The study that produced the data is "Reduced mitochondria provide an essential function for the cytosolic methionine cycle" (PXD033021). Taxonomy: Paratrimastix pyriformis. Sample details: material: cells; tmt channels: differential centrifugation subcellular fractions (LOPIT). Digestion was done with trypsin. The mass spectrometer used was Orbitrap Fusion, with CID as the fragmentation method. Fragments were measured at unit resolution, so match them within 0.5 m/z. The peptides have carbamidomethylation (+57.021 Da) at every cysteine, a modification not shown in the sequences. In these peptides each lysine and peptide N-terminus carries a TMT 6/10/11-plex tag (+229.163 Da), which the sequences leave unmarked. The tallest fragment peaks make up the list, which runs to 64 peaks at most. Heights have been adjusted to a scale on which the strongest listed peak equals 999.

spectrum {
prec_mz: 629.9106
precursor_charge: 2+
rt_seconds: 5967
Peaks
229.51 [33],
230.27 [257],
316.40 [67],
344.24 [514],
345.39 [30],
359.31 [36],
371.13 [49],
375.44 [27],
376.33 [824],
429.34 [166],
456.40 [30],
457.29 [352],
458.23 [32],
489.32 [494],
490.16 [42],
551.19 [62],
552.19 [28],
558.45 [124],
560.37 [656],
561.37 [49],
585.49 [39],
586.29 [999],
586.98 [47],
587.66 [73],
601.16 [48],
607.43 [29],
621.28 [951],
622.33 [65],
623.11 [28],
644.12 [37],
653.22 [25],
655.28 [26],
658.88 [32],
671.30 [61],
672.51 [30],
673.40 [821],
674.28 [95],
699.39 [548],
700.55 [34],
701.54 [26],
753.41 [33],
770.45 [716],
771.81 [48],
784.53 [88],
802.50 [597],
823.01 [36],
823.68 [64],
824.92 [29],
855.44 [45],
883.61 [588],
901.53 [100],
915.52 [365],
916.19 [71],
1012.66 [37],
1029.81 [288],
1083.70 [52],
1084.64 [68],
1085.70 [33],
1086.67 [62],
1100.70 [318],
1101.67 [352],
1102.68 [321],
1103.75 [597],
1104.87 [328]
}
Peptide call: NLELAIK (99%)
Cleavages seen: 6 of 6
From protein: Clathrin heavy chain (PAPYR_10260, A0ABQ8U846)
Protein positions: 335-341
Residues the ladder does not order: none
Peak identities: b1 at 344.24 | y1-NH3 at 359.31 | y1 at 376.33 | a2 at 429.34 | b2 at 457.29 | b2 iso1 at 458.23 | y2 at 489.32 | y2 iso1 at 490.16 | a3 at 558.45 | y3 at 560.37 | y3 iso1 at 561.37 | b3 at 586.29 | y4 at 673.40 | y4 iso1 at 674.28 | b4 at 699.39 | b4 iso1 at 700.55 | b5-NH3 at 753.41 | b5 at 770.45 | y5-H2O at 784.53 | y5 at 802.50 | b6 at 883.61 | y6 at 915.52